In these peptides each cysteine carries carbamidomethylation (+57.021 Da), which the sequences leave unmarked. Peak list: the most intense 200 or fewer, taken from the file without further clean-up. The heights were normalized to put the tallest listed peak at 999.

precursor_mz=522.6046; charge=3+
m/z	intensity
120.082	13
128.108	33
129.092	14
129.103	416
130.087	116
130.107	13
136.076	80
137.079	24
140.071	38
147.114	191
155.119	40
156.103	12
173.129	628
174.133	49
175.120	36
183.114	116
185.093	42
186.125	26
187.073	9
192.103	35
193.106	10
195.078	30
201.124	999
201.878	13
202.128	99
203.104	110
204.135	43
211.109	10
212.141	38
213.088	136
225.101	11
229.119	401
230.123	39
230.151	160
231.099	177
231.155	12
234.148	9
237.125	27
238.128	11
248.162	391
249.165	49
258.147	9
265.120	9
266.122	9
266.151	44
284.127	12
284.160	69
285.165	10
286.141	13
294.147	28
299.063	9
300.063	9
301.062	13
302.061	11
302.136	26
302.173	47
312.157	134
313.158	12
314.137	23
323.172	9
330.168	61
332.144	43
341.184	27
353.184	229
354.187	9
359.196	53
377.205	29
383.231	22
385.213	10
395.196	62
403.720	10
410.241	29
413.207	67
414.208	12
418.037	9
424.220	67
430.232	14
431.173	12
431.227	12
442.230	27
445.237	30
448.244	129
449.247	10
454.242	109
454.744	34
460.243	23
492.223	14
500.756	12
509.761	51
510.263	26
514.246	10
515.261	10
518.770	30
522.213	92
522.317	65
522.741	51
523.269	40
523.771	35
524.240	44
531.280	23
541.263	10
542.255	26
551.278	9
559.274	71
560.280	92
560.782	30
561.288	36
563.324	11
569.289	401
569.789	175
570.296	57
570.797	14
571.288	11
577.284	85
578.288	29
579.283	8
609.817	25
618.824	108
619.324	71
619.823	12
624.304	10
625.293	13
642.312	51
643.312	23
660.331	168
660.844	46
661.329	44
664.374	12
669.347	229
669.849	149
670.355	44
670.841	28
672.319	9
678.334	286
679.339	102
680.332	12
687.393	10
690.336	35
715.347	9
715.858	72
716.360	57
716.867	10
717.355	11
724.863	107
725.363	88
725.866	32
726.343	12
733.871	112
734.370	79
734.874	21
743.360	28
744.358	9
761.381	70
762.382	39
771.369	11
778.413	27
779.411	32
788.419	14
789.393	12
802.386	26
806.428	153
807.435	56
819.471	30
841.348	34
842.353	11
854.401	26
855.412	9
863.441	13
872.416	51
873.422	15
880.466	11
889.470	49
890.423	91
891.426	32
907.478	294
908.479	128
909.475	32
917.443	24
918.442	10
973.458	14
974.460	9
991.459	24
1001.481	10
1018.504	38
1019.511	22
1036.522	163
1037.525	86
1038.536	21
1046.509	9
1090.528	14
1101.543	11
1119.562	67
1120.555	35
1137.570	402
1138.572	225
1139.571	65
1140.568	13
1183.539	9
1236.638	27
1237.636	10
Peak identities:
y1-H2O+: 129.103
y1-NH3+: 130.087
y1-H2O+ iso1: 130.107
y1+: 147.114
a2+: 201.124
a2+ iso1: 202.128
ET-CO internal: 203.104
b2-H2O+: 211.109
ET-H2O internal: 213.088
b2+: 229.119
b2+ iso1: 230.123
y2-H2O+: 230.151
ET internal: 231.099
y2-H2O+ iso1: 231.155
y2+: 248.162
y2+ iso1: 249.165
TEA-H2O internal: 284.127
TEA internal: 302.136
a3+: 302.173
b3-H2O+: 312.157
b3-H2O+ iso1: 313.158
b3+: 330.168
y3-H2O+: 359.196
y3+: 377.205
y7++: 403.720
y4-H2O+: 430.232
y8-H2O++: 445.237
y4+: 448.244
y4+ iso1: 449.247
y8++: 454.242
y8++ iso1: 454.744
TETK internal: 460.243
y9-H2O++: 509.761
y9-H2O++ iso1: 510.263
y9++: 518.770
b10-NH3++: 551.278
y5-H2O+: 559.274
y10-H2O++: 560.280
y10-H2O++ iso1: 560.782
y10-H2O++ iso2: 561.288
y10++: 569.289
y10++ iso1: 569.789
y10++ iso2: 570.296
y10++ iso3: 570.797
y5+: 577.284
y5+ iso1: 578.288
y11-H2O++: 609.817
y11++: 618.824
y11++ iso1: 619.324
y11++ iso2: 619.823
y12++: 669.347
y12++ iso1: 669.849
y12++ iso2: 670.355
y6+: 678.334
y6+ iso1: 679.339
y13-H2O++: 724.863
y13-H2O++ iso1: 725.363
y13-H2O++ iso2: 725.866
y13++: 733.871
y13++ iso1: 734.370
y13++ iso2: 734.874
y7-H2O+: 788.419
y7+: 806.428
y7+ iso1: 807.435
y8-H2O+: 889.470
y8+: 907.478
y8+ iso1: 908.479
y8+ iso2: 909.475
y9-H2O+: 1018.504
y9-H2O+ iso1: 1019.511
y9+: 1036.522
y9+ iso1: 1037.525
y9+ iso2: 1038.536
b10-NH3+: 1101.543
y10-H2O+: 1119.562
y10+: 1137.570
y10+ iso1: 1138.572
y10+ iso2: 1139.571
y10+ iso3: 1140.568
y11+: 1236.638
y11+ iso1: 1237.636
First choice: VETVTETKTEAETK (0.99)
Mods: none | Elemental formula: C65H112N16O28 | Error: +5.6 ppm | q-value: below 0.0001 | Observed mass: 1564.792 Da

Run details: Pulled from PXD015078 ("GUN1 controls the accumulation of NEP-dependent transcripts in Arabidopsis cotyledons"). Species of origin: Arabidopsis thaliana. Soluble proteins from ground 6 DAS seedlings in HEPES buffer, short SDS-PAGE, in-gel trypsin digestion; nanoLC on a 40 cm C18 column, 60 min gradient, Q Exactive HF DDA (top 30). Conditions of this sample: strain: Col-0; genotype: wild type; material: seedlings (cotyledons); treatment: lincomycin; time: 6 days after sowing; extract: soluble protein fraction. Peptides were produced with trypsin as the protease.